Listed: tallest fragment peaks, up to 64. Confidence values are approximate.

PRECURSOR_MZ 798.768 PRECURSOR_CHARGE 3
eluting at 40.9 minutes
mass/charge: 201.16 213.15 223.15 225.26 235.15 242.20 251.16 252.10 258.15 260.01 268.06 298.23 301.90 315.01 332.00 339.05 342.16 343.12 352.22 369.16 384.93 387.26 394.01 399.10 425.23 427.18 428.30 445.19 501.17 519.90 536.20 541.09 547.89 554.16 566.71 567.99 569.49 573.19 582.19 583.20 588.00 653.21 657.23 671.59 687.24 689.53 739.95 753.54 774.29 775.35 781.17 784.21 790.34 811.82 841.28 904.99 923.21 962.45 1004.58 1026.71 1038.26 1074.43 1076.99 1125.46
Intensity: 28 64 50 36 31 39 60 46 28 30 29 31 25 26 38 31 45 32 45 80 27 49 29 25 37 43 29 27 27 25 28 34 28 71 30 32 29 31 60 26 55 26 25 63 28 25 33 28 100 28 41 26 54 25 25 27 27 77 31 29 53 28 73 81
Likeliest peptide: IKTEPFSLHPGLANDSVSGGVIR, confident
Molecular formula: C106H172N30O33 | Matched intensity: 31% | Backbone bonds with an ion: 11 of 22 | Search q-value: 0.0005 | Specificity: one end was not made by the enzyme
Assigned peaks:
387.26  y3
501.17  y5
687.24  y7
774.29  y8
445.19  y9^2
1074.43  y11
671.59  y14^2
739.95  y15^2
962.45  y19^2
1026.71  y20^2
1076.99  y21^2
242.20  b2
753.54  b14^2
541.09  b15^3
1004.58  b20^2
369.16  y3-18
775.35  y8 iso1

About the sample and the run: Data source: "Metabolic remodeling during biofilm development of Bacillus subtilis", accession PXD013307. The material is from Bacillus subtilis subsp. subtilis NCIB 3610 = ATCC 6051 = DSM 10. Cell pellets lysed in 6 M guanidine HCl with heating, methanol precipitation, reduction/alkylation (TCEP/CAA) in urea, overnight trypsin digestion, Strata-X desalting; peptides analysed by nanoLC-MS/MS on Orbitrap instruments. Recorded for this sample: strain: NCIB 3610; material: pellicle biofilm cells; time: 32 h. Enzyme: trypsin. Method used for fragmentation: HCD. The fragment scans are low resolution (about ±0.5 m/z).